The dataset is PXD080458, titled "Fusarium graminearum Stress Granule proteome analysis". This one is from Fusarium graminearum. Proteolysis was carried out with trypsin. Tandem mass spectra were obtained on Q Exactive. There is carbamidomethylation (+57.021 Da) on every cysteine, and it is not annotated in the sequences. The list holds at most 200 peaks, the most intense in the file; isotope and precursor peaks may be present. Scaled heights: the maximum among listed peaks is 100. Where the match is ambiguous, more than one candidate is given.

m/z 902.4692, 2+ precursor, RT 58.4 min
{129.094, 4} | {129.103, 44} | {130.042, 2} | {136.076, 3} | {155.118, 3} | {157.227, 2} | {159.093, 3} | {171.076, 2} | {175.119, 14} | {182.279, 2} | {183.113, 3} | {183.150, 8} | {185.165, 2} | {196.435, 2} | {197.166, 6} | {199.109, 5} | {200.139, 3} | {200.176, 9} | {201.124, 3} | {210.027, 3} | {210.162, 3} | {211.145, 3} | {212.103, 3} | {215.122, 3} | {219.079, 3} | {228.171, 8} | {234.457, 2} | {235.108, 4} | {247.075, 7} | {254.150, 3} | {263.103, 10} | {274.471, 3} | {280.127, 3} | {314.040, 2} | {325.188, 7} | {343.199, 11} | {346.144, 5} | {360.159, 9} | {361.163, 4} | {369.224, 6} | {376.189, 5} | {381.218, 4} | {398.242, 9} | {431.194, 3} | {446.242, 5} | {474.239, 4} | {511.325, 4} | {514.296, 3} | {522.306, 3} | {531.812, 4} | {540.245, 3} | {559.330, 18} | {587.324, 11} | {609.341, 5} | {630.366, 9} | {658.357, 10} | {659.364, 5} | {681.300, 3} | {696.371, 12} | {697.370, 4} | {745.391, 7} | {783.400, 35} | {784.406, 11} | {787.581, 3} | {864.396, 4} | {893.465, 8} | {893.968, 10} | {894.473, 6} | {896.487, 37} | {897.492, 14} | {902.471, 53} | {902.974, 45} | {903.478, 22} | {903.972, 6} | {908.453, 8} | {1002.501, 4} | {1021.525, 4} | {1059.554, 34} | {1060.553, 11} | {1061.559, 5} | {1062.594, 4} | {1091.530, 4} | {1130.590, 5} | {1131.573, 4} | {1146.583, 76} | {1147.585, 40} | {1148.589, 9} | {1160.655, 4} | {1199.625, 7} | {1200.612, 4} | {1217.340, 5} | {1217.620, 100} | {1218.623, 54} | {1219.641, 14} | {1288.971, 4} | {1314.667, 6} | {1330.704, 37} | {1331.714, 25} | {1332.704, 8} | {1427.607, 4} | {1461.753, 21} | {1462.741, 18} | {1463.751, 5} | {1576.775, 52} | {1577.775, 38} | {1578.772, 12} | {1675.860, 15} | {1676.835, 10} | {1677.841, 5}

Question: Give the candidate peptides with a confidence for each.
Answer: KVDMLASYLSSSFSLR, firm

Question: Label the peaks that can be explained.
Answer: 136.076 is immonium Y; 175.119 is y1; 183.113 is internal LS-H2O; 200.176 is a2; 201.124 is internal LS; 210.162 is b2-H2O; 211.145 is b2-NH3; 219.079 is internal DM-CO; 228.171 is b2; 235.108 is internal SF; 247.075 is internal DM; 325.188 is b3-H2O; 343.199 is b3; 346.144 is internal VDM; 360.159 is internal DML; 361.163 is internal DML isotope; 431.194 is internal DMLA; 446.242 is a4; 474.239 is b4; 522.306 is y4; 559.330 is a5; 587.324 is b5; 609.341 is y5; 630.366 is a6; 658.357 is b6; 659.364 is b6 isotope; 696.371 is y6; 697.370 is y6 isotope; 745.391 is b7; 783.400 is y7; 784.406 is y7 isotope; 893.465 is prec-H2O 2+; 893.968 is prec-NH3 2+; 894.473 is prec-NH3 2+ isotope; 896.487 is y8; 897.492 is y8 isotope; 902.471 is prec 2+; 902.974 is prec 2+ isotope; 903.478 is prec 2+ 2nd isotope; 903.972 is prec 2+ 3rd isotope; 908.453 is b8; 1059.554 is y9; 1060.553 is y9 isotope; 1061.559 is y9 2nd isotope; 1146.583 is y10; 1147.585 is y10 isotope; 1148.589 is y10 2nd isotope; 1199.625 is y11-H2O; 1217.620 is y11; 1218.623 is y11 isotope; 1330.704 is y12; 1331.714 is y12 isotope; 1461.753 is y13; 1576.775 is y14; 1577.775 is y14 isotope; 1578.772 is y14 2nd isotope; 1675.860 is y15

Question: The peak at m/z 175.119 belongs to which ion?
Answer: The peak at m/z 175.119 comes from y1, that is, the last residue (R), charge 1+.

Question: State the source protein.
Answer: 60S ribosomal protein L6 (FUG_LOCUS257870, A0A2H3GA00, Gibberella zeae), residues 175 to 190.

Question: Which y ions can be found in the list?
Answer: y1, y4, y5, y6, y7, y8, y9, y10, y11, y12, y13, y14 and y15.

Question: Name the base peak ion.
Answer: That's y11 at m/z 1217.620, in other words the last 11 residues (ASYLSSSFSLR), charge 1+.